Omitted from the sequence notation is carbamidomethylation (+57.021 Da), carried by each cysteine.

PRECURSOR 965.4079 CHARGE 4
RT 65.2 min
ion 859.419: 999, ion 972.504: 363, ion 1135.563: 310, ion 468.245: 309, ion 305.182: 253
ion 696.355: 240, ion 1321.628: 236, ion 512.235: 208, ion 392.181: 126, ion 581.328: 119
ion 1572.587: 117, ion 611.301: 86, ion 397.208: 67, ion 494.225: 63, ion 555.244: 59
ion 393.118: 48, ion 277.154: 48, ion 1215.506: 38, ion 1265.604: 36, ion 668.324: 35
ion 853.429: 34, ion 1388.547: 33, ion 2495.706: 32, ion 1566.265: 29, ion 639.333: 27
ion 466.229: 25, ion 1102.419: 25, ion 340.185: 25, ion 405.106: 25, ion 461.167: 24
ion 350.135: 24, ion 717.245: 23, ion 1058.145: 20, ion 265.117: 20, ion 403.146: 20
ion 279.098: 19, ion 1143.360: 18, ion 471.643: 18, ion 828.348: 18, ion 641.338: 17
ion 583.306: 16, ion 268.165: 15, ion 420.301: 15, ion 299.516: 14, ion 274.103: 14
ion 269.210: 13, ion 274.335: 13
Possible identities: {"LEPLGEDVGCGGCLGDKCDECSEGEYIYDIYTGK": "strong"}
Chemical formula: C161H244N40O62S4; Monoisotopic mass: 3857.6053 Da; Precursor error: -0.7 ppm; Matched intensity: 84%; Cleavages seen: 11 of 33; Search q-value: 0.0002; Measured neutral mass: 3857.602 Da
Ion assignments: internal YT (265.117); internal PLG (268.165); internal SEG (274.103); internal YI (277.154); internal YD (279.098); y3+ (305.182); b3+ (340.185); internal GEY (350.135); internal IYD (392.181); internal EPLG (397.208); internal SEGE (403.146); internal CDE (405.106); y4+ (468.245); internal PLGED (512.235); internal YIYD (555.244); y5+ (581.328); internal PLGEDV (611.301); b6+ (639.333); y6+ (696.355); b8+ (853.429); y7+ (859.419); y8+ (972.504); y9+ (1135.563); y11+ (1321.628)

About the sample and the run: The sample was obtained from Schistosoma mansoni. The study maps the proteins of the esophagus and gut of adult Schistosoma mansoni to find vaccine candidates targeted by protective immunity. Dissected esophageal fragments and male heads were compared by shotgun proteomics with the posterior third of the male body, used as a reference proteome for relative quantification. Experimental condition: material: esophageal fragment; time: adult, 45 days after mouse infection. The enzyme used for digestion was trypsin.